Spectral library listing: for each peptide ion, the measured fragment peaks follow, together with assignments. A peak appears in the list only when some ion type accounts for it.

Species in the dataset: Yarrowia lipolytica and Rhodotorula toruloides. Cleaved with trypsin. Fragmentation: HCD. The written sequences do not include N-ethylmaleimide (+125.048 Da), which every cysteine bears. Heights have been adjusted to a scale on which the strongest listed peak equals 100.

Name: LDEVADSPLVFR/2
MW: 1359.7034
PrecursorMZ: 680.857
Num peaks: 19
120.080 8 imm F
175.118 6 y1
201.122 13 a2
229.117 33 b2
245.075 6 int(DE)
322.186 10 y2
340.151 4 b3-H2O
344.143 11 int(DEV)
358.160 38 b3
415.180 4 int(DEVA)
429.234 6 a4
457.227 10 b4
631.392 19 y5
718.423 30 y6
833.449 46 y7
904.486 100 y8
1003.549 26 y9
1132.593 13 y10
1247.631 10 y11
P(correct): 99%

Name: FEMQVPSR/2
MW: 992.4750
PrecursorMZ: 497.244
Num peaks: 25
120.080 36 imm F
175.118 4 y1
228.133 1 int(QV)
249.122 49 a2
260.105 12 int(MQ)
262.150 1 y2
277.117 53 b2
284.662 1 y5-H2O 2+
342.175 4 y3-NH3
350.676 2 y6-NH3 2+
359.200 51 y3
371.137 4 int(EMQ-H2O)
389.148 1 int(EMQ)
408.158 4 b3
458.271 32 y4
536.216 6 b4
568.319 2 y5-H2O
569.302 4 y5-NH3
586.329 39 y5
635.284 3 b5
700.344 3 y6-NH3
717.369 100 y6
828.400 5 y7-H2O
829.389 1 y7-NH3
846.411 20 y7
P(correct): 99%

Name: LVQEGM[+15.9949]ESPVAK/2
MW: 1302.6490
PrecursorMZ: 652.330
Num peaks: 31
129.101 10 y1-H2O
130.086 8 y1-NH3
147.112 19 y1
185.164 88 a2
200.139 5 y2-H2O
213.158 44 b2
218.149 35 y2
228.133 11 int(VQ)
230.113 9 int(QE-CO)
240.097 4 int(QE-H2O)
258.106 18 int(QE)
317.220 5 y3
334.105 6 int(EGM[+15.9949])
341.218 26 b3
414.270 36 y4
470.260 8 b4
501.301 31 y5
537.249 100 y10-H2O 2+
546.254 54 y10 2+
595.790 13 y11 2+
630.344 26 y6
643.318 5 p-H2O 2+
770.405 23 y8-CH4SO
777.385 12 y7
834.400 76 y8
899.446 15 y9-CH4SO
963.442 81 y9
1027.504 15 y10-CH4SO
1073.503 8 y10-H2O
1074.475 39 y10-NH3
1091.502 56 y10
P(correct): 99%

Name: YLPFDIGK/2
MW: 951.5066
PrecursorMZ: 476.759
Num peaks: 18
120.080 2 imm F
129.102 3 y1-H2O
136.075 43 imm Y
147.113 4 y1
186.123 2 y2-H2O
204.134 3 y2
217.133 4 int(PF-CO)
245.129 2 int(PF)
249.159 76 a2
277.154 13 b2
317.218 9 y3
338.686 62 y6 2+
360.155 19 int(PFD)
432.243 8 y4
473.238 7 int(LPFD)
579.312 9 y5
658.350 3 y6-H2O
676.363 100 y6
P(correct): 99%